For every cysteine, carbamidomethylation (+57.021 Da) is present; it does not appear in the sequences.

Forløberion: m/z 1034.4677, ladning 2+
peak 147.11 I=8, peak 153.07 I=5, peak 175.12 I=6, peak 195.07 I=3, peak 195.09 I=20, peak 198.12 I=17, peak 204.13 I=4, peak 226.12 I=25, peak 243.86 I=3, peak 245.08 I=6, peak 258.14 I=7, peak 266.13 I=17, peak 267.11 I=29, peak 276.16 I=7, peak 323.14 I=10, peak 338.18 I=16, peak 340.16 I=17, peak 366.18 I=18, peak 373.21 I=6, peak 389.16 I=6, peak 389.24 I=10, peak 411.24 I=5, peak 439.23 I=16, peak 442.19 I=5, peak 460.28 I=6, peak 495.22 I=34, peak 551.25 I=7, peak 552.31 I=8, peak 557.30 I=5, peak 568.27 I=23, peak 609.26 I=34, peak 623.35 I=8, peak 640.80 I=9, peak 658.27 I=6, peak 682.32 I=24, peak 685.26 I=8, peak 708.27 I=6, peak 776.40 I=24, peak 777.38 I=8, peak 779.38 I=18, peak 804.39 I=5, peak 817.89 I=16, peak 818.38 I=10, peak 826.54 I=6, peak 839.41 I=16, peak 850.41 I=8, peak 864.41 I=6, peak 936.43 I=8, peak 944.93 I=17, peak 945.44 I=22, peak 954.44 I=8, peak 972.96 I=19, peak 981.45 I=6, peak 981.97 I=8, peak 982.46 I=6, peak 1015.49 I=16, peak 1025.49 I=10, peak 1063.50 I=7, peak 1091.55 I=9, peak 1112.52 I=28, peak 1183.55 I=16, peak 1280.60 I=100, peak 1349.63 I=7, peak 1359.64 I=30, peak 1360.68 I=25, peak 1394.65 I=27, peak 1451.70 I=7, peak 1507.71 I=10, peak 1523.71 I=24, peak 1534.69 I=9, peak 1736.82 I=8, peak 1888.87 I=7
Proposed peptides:
#1 (+42.01)-M(+15.99)AANVENPASADSEAYIEK, probability 90%
PTMs: acetylation on the N-terminus and oxidation on M1; Explained intensity: 31%; Bond coverage: 14 of 18; Protein's organism: Homo sapiens; Observed mass: 2066.921 Da
Interpreted peaks:
1280.60  y12
1112.52  y10
1394.65  y13
1523.71  y14
1183.55  y11
839.41  y7
1025.49  y9
389.24  y3
640.80  y12^2
147.11  y1
552.31  y4
623.35  y5
1736.82  y16
954.44  y8
936.43  y8-H2O
276.16  y2
258.14  y2-H2O
442.19  internal PASAD

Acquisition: The sample under study is from Homo sapiens. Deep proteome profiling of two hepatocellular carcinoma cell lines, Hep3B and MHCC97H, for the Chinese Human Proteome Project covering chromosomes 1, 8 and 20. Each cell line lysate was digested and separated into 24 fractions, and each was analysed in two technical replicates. Fragmentation: HCD.